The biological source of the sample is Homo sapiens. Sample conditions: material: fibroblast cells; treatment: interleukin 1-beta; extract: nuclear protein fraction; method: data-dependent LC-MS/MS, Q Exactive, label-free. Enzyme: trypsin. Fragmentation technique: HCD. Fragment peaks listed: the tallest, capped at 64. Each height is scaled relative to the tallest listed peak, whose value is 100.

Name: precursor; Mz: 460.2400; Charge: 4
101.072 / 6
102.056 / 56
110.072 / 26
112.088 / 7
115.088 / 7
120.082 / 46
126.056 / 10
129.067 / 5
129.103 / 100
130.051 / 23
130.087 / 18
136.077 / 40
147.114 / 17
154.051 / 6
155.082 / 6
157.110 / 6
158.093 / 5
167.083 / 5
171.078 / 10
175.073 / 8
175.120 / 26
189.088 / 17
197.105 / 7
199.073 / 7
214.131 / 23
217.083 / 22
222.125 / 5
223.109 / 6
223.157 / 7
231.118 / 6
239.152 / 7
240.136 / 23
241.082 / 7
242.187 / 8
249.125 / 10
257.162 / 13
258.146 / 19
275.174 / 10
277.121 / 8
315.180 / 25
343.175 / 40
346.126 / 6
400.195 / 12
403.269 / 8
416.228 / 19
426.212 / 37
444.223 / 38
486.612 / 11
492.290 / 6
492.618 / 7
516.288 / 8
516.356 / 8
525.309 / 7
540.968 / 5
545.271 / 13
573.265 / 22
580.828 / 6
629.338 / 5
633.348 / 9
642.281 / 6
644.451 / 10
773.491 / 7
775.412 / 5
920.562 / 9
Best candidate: RGETESEEFEKLKQK (99%)
Modified residues: none
Calculated monoisotopic mass: 1836.9218 Da
Mass error: +5.0 ppm
Measured neutral mass: 1836.931 Da
Order not fixed by the main ion series: R1-G2, S6-E7
Assignments: 147.114 -> y1 +K; 275.174 -> y2 +Q; 403.269 -> y3 +K; 516.356 -> y4 +L; 644.451 -> y5 +K; 773.491 -> y6 +E; 920.562 -> y7 +F; 525.309 -> y8^2 +E; 633.348 -> y10^2 +SE; 214.131 -> b2 +RG; 343.175 -> b3 +E; 444.223 -> b4 +T; 573.265 -> b5 +E; 129.103 -> y1-18; 130.087 -> y1-17; 257.162 -> y2-18; 258.146 -> y2-17; 580.828 -> y9-18^2; 197.105 -> b2-17; 426.212 -> b4-18; 642.281 -> b6-18; 315.180 -> a3; 416.228 -> a4; 545.271 -> a5; 346.126 -> int(ESE); 101.072 -> immonium Q; 102.056 -> immonium E; 112.088 -> immonium R-17; 120.082 -> immonium F